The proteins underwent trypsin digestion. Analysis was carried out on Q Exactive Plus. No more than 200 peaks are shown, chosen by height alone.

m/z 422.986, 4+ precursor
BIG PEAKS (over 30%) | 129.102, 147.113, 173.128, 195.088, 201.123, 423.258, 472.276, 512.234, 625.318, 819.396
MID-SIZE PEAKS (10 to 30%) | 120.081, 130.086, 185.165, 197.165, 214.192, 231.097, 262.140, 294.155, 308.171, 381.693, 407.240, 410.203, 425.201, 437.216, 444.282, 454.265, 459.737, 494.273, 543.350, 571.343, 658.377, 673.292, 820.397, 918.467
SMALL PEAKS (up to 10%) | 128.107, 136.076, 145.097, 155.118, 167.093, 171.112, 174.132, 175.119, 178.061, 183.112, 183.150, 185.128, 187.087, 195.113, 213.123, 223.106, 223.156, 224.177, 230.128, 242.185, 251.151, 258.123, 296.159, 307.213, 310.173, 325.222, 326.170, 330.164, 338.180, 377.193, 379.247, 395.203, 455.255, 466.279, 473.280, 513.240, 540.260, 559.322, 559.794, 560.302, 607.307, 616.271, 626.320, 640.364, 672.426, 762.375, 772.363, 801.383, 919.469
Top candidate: KITEVSLVGHLSYDK
Certainty: secure
Alternatives: n/a
Modifications: none | Elemental formula: C76H125N19O24 | Calculated mass: 1687.9145 Da | Explained intensity: 79% | Observed mass: 1687.915 Da
Assigned peaks: 173.128 SL-CO internal; 819.396 y7; 472.276 b4; 512.234 y4; 625.318 y5; 129.102 y1-H2O; 195.088 GH internal; 201.123 SL internal; 147.113 y1; 130.086 y1-NH3; 918.467 y8; 294.155 VGH internal; 262.140 y2; 444.282 a4; 459.737 y8++; 410.203 y7++; 381.693 y6++; 454.265 b4-H2O; 308.171 GHL internal; 820.397 y7 iso1; 571.343 b5; 407.240 LVGH internal; 543.350 a5; 231.097 TE internal; 425.201 y3; 214.192 a2; 658.377 b6; 136.076 Imm-Y; 762.375 y6; 395.203 GHLS internal; 325.222 b3-H2O; 640.364 b6-H2O; 626.320 y5 iso1; 330.164 TEV internal; 167.093 GH-CO internal; 251.151 HL internal; 919.469 y8 iso1; 559.794 y10++; 473.280 b4 iso1; 224.177 b2-H2O; 183.112 SL-H2O internal; 801.383 y7-H2O; 513.240 y4 iso1; 607.307 y5-H2O; 242.185 b2; 455.255 b4-NH3; 338.180 HLS internal; 174.132 SL-CO internal iso1; 223.156 HL-CO internal